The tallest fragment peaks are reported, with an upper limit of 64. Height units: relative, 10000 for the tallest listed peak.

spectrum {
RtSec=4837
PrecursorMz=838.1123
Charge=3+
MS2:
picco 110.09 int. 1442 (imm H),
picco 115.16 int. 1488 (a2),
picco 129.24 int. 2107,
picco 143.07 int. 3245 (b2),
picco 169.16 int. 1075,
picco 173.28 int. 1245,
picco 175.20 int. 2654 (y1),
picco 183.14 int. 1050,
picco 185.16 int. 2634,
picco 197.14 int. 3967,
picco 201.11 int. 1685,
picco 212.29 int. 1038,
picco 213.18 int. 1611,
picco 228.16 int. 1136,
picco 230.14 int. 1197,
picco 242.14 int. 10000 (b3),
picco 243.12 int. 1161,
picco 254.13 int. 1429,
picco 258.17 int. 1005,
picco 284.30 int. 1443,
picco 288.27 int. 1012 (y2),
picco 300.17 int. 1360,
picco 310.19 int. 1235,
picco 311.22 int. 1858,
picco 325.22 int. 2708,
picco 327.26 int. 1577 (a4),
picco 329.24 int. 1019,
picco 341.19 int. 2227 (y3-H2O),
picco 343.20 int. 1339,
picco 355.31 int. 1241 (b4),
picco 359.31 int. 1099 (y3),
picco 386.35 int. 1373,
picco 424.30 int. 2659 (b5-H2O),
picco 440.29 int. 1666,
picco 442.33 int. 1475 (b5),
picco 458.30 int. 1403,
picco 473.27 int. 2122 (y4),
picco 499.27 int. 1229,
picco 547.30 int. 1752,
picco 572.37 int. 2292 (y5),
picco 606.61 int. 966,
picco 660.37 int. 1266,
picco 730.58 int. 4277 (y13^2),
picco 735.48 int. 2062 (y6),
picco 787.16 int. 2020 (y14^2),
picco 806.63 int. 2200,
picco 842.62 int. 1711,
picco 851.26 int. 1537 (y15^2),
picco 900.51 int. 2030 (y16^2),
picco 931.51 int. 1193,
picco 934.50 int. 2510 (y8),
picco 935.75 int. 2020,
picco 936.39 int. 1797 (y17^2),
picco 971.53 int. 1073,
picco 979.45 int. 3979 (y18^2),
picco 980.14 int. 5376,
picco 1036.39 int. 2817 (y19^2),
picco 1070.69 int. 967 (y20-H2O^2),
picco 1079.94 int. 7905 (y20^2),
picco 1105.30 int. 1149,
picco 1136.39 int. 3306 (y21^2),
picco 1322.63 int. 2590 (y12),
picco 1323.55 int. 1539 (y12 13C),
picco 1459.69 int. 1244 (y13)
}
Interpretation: AAVLSLSAVQLHGSEDQAYVNALR
Posterior probability: 99%
Next best: none found
PTMs: none
Elemental formula: C109H178N32O36
Calculated monoisotopic mass: 2511.3082 Da
Intensity explained: 57%
Bond coverage: 18 of 23
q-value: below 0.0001

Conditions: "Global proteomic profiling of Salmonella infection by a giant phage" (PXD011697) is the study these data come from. The sample is from Salmonella phage SPN3US. Recorded for this sample: material: cells; medium: M9CA medium with glucose. Cleavage enzyme: trypsin. Spectrometer: Orbitrap Fusion Lumos. Fragment m/z values are accurate only to about 0.5.